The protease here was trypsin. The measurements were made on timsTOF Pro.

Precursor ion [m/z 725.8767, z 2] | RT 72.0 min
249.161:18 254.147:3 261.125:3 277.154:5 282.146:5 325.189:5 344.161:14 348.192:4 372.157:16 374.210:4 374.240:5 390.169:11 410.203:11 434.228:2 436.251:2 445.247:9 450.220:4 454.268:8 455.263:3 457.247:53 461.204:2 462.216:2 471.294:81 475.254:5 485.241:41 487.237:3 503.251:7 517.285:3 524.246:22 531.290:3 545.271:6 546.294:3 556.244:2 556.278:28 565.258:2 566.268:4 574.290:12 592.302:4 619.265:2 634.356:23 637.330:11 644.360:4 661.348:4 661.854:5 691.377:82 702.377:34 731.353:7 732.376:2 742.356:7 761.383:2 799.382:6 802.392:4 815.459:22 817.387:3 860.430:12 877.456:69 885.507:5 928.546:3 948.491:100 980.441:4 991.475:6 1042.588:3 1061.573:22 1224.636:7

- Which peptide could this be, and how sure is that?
  EPYIAWGYPNLK
Probability correct: 99%

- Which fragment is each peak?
  249.161 internal YI-CO | 261.125 internal PY | 277.154 internal YI | 325.189 internal PNL | 348.192 internal YIA | 372.157 b3-H2O | 374.210 internal PYI | 374.240 y3 | 390.169 b3 | 445.247 internal PYIA | 454.268 y4-NH3 | 471.294 y4 | 475.254 a4 | 485.241 b4-H2O | 503.251 b4 | 531.290 y9 2+ | 546.294 a5 | 556.278 b5-H2O | 574.290 b5 | 634.356 y5 | 661.348 y11 2+ | 661.854 y11 2+ iso1 | 691.377 y6 | 742.356 b6-H2O | 799.382 b7-H2O | 817.387 b7 | 860.430 y7-NH3 | 877.456 y7 | 948.491 y8 | 980.441 b8 | 1061.573 y9 | 1224.636 y10